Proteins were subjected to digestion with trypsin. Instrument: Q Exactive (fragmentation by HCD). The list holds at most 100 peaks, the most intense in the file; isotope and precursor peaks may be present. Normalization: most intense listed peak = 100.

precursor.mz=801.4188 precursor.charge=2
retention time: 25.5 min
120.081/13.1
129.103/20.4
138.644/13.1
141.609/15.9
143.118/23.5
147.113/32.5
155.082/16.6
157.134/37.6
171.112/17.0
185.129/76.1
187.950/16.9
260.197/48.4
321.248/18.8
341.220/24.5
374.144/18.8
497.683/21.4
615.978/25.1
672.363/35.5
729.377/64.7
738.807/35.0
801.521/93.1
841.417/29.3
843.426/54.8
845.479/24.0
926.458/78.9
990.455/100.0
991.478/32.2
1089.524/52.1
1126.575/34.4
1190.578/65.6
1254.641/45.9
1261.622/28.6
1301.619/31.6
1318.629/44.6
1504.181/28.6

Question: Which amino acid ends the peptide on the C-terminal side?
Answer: Lysine, i.e. K.

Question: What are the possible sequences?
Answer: LAVGATVM[Oxidation]NGPDAEIK
P(correct): 0.99
Could also be: none

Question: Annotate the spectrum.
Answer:
m/z 990.455: y(9)
m/z 926.458: y(9)-CH4SO
m/z 185.129: b(2)
m/z 1190.578: y(11)
m/z 729.377: y(7)
m/z 843.426: y(8)
m/z 1089.524: y(10)
m/z 260.197: y(2)
m/z 1254.641: y(13)-CH4SO
m/z 1318.629: y(13)
m/z 157.134: a(2)
m/z 672.363: y(6)
m/z 1126.575: y(11)-CH4SO
m/z 147.113: y(1)
m/z 1301.619: y(13)-NH3
m/z 1261.622: y(12)
m/z 341.220: b(4)
m/z 143.118: int AV-CO
m/z 129.103: y(1)-H2O
m/z 171.112: int AV
m/z 155.082: int GP